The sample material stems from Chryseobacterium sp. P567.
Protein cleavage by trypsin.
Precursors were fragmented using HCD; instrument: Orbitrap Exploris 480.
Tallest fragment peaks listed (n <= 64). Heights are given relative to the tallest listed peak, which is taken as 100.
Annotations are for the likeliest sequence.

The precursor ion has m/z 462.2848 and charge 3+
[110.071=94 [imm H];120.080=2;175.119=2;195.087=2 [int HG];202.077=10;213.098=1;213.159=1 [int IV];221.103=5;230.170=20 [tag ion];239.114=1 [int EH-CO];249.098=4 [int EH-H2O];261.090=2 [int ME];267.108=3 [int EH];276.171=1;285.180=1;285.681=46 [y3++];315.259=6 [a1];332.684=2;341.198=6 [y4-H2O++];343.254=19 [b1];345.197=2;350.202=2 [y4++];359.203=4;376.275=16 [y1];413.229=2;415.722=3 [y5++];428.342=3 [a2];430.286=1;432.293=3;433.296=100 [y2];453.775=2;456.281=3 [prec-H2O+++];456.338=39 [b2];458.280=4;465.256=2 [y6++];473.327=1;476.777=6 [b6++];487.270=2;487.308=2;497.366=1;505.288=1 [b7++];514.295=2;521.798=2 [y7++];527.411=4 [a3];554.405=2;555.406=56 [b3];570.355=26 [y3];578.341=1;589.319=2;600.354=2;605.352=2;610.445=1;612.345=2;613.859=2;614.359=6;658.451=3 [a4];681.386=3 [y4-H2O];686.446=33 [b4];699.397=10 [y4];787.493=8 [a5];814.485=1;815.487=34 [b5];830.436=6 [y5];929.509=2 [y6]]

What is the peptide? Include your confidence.
1. [+229.1629]-IIVMEHGK[+229.1629], probability 99%

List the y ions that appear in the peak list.
y1, y2, y3, y4, y5, y6 and y7.

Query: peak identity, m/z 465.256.
Assignment for m/z 465.256: y6++, i.e. the last 6 residues (VMEHGK), charge 2+.

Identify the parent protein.
Antibiotic ABC transporter ATP-binding protein (AOB46_06355, A0A0N0IX20, Chryseobacterium indologenes), residues 541 to 548; it is shared, with other genes numbering 5.